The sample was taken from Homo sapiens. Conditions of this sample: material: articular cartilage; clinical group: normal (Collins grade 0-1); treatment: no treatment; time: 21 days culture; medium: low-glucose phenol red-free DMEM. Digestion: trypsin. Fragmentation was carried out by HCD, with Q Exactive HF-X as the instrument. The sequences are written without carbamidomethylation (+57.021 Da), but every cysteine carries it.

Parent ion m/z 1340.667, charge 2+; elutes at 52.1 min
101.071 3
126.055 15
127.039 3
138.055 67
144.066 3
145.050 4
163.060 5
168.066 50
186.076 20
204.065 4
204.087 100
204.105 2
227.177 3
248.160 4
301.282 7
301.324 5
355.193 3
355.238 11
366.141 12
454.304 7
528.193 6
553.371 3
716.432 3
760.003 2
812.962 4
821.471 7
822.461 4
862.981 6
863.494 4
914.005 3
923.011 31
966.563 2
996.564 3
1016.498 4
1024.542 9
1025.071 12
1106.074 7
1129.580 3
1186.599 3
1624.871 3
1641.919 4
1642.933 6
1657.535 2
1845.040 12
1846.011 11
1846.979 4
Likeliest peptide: LLQVVYLHSNNITK plus an N-glycan near 1038 Da; its composition is open
Posterior probability: 90%
Alternative assignments: none close
Measured neutral mass: 2679.319 Da
Ions assigned: Q immonium 101.071; HexNAc fragment oxonium 138.055; HexNAc fragment oxonium 144.066; HexNAc-2H2O oxonium 168.066; HexNAc-H2O oxonium 186.076; HexNAc oxonium 204.087; b2 227.177; y2 248.160; b3 355.238; HexHexNAc oxonium 366.141; b4 454.304; Hex2HexNAc oxonium 528.193; b5 553.371; b6 716.432; Y0++ 821.471; Y1++ 923.011; b8 966.563; Y2++ 1024.542; Y4++ 1186.599; Y0 1641.919; Y0 M+1 1642.933; Y1 1845.040